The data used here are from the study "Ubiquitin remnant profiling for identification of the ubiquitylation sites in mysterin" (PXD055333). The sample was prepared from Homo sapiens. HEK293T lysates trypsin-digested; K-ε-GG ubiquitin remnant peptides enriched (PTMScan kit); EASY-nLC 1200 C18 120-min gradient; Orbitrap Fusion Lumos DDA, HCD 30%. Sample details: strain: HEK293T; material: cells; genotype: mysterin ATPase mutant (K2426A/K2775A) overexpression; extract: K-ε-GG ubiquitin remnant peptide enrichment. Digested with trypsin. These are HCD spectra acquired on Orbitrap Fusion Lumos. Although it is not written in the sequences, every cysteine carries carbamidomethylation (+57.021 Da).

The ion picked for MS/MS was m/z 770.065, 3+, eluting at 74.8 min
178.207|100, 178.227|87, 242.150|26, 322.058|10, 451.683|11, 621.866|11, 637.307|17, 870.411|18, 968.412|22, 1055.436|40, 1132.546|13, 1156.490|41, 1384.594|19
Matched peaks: 637.31 -> y5; 968.41 -> y8 +DSE; 1055.44 -> y9 +S; 1156.49 -> y10 +T; 1384.59 -> y12 +DI; 870.41 -> y14^2+ +LK(gg); 242.15 -> b2 +IQ
Putative peptide: IQTIILK(gg)DITSDSENSNFR
Confidence: 0.90
Chemical formula: C98H162N28O36; Backbone bonds with an ion: 7 of 18; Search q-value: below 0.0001; Protein match: Tumor necrosis factor receptor superfamily member 6 (FAS, P25445); Protein positions: 310-328; Species: Homo sapiens; Order not fixed by the main ion series: I1-Q2, T3-I5, L6-K7, D8-I9, D12-E14, N15-R19